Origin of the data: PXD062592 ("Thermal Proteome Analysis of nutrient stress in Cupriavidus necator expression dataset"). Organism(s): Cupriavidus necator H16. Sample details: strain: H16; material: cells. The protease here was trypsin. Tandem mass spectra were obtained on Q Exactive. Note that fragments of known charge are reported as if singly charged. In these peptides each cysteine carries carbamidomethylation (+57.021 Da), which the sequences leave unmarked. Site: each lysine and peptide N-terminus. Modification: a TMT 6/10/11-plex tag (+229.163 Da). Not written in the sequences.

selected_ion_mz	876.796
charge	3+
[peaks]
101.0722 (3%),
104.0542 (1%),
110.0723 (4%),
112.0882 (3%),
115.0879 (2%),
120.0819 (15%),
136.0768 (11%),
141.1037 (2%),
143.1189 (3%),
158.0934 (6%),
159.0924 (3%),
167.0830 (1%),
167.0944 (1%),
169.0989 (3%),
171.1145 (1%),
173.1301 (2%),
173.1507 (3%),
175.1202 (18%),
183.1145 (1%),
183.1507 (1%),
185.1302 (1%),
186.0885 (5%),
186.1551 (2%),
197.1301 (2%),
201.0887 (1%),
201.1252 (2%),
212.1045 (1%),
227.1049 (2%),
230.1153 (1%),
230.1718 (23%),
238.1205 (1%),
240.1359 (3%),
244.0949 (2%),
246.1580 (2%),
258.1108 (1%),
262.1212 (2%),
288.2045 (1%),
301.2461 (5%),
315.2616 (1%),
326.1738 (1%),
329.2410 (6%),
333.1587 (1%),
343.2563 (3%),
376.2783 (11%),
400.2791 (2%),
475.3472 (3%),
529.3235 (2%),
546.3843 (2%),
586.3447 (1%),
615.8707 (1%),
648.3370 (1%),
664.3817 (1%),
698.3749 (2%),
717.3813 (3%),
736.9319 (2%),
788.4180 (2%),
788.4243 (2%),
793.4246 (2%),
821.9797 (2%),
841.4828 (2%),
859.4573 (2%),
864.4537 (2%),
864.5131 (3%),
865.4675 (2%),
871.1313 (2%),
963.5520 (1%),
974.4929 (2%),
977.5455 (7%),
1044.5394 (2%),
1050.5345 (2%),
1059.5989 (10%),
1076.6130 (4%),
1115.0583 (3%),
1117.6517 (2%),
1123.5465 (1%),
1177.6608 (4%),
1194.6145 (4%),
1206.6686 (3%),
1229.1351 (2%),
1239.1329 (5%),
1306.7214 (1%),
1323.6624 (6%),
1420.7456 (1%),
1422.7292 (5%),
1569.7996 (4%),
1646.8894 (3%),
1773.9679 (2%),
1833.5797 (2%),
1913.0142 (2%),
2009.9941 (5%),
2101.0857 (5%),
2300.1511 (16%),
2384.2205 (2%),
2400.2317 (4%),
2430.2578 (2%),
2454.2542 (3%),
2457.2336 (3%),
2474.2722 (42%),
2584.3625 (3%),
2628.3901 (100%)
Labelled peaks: none made
Top candidate: none found
Measured neutral mass: 2627.366 Da